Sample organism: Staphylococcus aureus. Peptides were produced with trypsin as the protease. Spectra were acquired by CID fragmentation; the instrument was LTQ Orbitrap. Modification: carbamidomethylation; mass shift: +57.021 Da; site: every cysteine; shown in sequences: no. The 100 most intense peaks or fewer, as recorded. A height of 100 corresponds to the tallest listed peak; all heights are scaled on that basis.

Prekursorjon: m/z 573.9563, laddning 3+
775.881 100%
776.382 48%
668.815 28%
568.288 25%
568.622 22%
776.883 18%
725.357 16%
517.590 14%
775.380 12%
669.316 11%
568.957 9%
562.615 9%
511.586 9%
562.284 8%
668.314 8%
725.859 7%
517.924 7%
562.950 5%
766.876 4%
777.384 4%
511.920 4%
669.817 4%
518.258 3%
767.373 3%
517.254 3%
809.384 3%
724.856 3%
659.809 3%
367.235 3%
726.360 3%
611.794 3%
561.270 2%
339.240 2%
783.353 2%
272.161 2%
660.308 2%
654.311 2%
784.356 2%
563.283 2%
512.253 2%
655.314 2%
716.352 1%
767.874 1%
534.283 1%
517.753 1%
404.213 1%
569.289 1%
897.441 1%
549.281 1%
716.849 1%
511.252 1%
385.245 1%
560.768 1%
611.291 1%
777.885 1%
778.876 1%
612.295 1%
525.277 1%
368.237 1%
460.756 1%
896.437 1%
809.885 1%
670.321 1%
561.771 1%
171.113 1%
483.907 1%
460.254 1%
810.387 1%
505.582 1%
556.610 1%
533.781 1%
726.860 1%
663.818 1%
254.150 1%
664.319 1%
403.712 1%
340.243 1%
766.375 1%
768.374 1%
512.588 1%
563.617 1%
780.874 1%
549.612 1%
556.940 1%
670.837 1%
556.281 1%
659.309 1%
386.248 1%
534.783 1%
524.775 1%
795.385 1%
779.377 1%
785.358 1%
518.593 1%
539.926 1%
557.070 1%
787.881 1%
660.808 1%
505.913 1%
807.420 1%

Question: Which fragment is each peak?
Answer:
654.311	y5
783.353	y6
896.437	y7
517.254	y8++
560.768	y9++
611.291	y10++
668.314	y11++
724.856	y12++
775.380	y13++
171.113	b2
272.161	b3
385.245	b4
533.781	b10++
659.309	y11-H2O++
766.375	y13-H2O++
254.150	b3-H2O
367.235	b4-H2O
403.712	b8-H2O++
460.254	b9-H2O++
524.775	b10-H2O++
568.288	prec-NH3+++
368.237	b4-H2O 13C
386.248	b4 13C
517.753	y8++ 13C
568.622	prec-NH3+++ 13C
568.957	prec-NH3+++ 13C2
569.289	prec-NH3+++ 13C3
784.356	y6 13C
785.358	y6 13C2

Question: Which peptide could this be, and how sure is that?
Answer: GITINTSHIEYQTDK
Assignment confidence: near certain
Other candidates: none

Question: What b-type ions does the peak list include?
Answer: b2, b3, b4 and b10.

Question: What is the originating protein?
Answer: Elongation factor Tu (tuf, P64028), residues 60 to 74.

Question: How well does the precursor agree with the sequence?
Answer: Expected m/z 573.9565; deviation -0.3 ppm.

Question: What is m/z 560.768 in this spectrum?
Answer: m/z 560.768 is assigned as y9++, that is, the last 9 residues (SHIEYQTDK), charge 2+.